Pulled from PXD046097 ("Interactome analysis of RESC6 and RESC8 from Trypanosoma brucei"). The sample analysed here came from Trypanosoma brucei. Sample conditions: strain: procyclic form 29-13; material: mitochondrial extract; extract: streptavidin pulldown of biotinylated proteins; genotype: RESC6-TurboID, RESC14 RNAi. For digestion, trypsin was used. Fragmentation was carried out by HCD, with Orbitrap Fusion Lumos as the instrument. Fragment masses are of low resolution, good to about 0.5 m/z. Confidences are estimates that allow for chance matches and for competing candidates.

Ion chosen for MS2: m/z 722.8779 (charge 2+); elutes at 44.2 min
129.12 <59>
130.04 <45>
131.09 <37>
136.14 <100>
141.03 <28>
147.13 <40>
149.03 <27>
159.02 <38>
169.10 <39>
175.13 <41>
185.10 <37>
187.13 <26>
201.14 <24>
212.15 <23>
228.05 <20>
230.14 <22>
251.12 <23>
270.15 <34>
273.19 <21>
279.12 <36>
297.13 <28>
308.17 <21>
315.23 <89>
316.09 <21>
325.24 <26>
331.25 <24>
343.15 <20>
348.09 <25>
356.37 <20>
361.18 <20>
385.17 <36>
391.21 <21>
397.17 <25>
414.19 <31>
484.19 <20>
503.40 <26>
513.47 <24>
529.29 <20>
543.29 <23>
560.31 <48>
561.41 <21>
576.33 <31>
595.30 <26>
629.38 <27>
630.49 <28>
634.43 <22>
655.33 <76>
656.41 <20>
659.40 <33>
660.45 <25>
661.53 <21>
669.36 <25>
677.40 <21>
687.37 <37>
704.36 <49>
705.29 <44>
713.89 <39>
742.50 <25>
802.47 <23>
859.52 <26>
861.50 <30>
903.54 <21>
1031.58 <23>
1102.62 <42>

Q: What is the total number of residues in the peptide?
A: 13 amino acid residues.

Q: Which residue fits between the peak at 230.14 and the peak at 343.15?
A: The observed gap, 113.01, agrees with the residue mass of leucine or isoleucine (L/I), 113.08.

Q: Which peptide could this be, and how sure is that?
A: QTIAEC(cam)LSQVPAK
Certainty: 0.98

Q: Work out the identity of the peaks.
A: y1-H2O = 129.12, y1 = 147.13, y2-NH3 = 201.14, b2-H2O = 212.15, b2 = 230.14, y3-H2O = 297.13, y3 or a3 = 315.23, b3-H2O = 325.24, b3 = 343.15, b4-NH3 or y4-NH3 = 397.17, y4 or b4 = 414.19, b5 = 543.29, y6 = 629.38, p-H2O(2+) = 713.89, y7 = 742.50, b8 = 903.54, y9 or b9 = 1031.58, y10 = 1102.62